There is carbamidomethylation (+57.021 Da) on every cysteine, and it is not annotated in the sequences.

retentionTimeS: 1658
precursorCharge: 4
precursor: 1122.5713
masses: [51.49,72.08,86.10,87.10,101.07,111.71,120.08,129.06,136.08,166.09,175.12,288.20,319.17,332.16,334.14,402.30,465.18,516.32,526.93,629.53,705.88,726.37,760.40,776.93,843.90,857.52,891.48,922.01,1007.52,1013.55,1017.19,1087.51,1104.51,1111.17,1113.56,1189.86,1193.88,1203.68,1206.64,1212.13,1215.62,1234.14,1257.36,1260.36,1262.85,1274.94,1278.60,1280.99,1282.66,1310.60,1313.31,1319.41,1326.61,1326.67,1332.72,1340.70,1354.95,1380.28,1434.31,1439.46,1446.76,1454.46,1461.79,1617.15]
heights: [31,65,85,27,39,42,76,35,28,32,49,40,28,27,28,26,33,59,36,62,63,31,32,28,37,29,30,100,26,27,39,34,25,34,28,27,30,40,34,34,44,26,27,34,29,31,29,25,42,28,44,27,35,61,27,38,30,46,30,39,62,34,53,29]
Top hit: ELPEHLKPFETLLSQNQGGQAFVVGSQISFADYNLLDLLR - 60%
Observed mass: 4486.256 Da
Fragment assignments:
86.10  immonium L/I
120.08  immonium F
72.08  immonium V
516.32  y4
175.12  y1
1282.66  b23²⁺
101.07  immonium Q
776.93  y13²⁺
136.08  immonium Y

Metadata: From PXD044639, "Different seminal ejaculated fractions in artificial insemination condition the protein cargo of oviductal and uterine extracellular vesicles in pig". The sample derives from Sus scrofa domesticus. Sample details: strain: Large White x Landrace crossbred sows; time: day 6 after onset of estrus or insemination; method: Agilent 6550 Q-TOF, reversed-phase C18, positive ESI, auto MS/MS. Cleavage enzyme: trypsin. Ion dissociation was performed by CID.